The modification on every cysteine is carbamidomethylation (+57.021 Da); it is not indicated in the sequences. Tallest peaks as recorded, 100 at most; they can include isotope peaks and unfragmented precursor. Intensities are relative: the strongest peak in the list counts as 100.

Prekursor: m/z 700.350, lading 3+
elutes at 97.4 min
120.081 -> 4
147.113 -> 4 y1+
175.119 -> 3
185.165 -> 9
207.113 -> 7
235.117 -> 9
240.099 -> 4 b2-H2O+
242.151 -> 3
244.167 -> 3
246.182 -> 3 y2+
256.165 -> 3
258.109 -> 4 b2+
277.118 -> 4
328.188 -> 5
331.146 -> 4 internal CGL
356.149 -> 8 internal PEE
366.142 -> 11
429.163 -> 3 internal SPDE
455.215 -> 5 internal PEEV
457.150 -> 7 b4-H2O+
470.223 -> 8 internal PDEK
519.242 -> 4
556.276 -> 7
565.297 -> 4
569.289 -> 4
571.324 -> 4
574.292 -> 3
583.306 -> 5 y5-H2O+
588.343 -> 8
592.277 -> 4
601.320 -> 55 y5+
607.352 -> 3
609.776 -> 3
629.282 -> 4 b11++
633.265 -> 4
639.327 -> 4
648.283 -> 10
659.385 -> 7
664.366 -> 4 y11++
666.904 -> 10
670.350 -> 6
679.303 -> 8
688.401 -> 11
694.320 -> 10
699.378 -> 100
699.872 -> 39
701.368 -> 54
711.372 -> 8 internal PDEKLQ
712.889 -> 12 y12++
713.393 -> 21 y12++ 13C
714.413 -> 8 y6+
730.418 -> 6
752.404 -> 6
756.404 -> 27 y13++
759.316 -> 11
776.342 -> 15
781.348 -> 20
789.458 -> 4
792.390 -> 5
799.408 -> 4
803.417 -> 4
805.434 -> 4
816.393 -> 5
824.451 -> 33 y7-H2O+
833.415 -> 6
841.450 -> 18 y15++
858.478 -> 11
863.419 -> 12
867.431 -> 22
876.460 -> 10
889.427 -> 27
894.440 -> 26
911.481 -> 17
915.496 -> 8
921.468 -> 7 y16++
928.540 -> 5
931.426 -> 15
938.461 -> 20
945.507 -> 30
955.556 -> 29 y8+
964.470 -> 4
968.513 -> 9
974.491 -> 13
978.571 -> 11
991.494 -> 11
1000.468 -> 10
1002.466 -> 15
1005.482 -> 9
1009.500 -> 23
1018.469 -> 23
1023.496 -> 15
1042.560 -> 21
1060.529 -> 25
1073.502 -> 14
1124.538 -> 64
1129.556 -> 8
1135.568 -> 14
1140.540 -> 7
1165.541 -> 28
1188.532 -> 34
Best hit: EQCGLSPDEKLQIPEEVK
Probability: 0.99
Not ruled out: none close
Modifications: only the fixed ones | Calculated monoisotopic mass: 2098.0252 Da | Cleavages seen: 11 of 17 | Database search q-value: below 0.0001 | Observed mass: 2098.028 Da | Residues whose order the peaks leave open: E1-Q2, G4-L5, D8-K10, P14-E16

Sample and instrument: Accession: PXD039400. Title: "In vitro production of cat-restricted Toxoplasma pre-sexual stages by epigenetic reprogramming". Species in the dataset: Homo sapiens and Toxoplasma gondii RH. Recorded for this sample: strain: RH AP2XII-1 mAID / AP2XI-2 mAID; material: infected human foreskin fibroblast cells; genotype: AP2XII-1 and AP2XI-2 conditional double knockdown (auxin-inducible degron); treatment: indole-3-acetic acid (AP2 depletion); time: 48 h; medium: DMEM with 10% fetal bovine serum. The protease here was trypsin. Instrument: Q Exactive HF.